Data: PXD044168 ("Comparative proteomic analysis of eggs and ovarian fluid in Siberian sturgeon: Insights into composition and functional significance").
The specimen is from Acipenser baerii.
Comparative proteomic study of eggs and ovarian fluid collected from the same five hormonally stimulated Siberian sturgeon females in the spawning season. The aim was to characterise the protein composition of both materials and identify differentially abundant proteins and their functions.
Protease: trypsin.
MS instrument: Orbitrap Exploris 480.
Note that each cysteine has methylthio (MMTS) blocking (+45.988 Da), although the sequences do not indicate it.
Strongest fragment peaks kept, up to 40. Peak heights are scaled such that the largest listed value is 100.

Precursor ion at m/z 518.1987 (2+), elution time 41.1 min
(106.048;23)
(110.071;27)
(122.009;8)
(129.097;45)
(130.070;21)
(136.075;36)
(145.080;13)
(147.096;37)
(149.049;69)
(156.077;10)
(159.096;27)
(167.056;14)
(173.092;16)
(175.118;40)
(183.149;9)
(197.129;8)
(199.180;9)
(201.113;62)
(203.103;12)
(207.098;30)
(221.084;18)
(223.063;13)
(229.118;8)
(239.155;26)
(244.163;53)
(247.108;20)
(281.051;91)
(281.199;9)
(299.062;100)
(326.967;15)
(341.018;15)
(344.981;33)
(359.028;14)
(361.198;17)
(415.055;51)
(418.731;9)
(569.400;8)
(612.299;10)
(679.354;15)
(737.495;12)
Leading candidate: (-17.03)-QYCNHWR, probability 0.90
Mods: cyclisation to pyroglutamate on the N-terminus; Molecular formula: C45H58N14O11S2; Theoretical neutral mass: 1034.3851 Da; Precursor error: -2.2 ppm; Explained intensity: 14%; Backbone bonds with an ion: 3 of 6; Measured neutral mass: 1034.383 Da; Order taken from the database: Q1-C3, N4-H5
Fragment matches: 175.12: y(1) | 361.20: y(2) | 612.30: y(4) | 247.11: a(2) | 110.07: immonium H | 136.08: immonium Y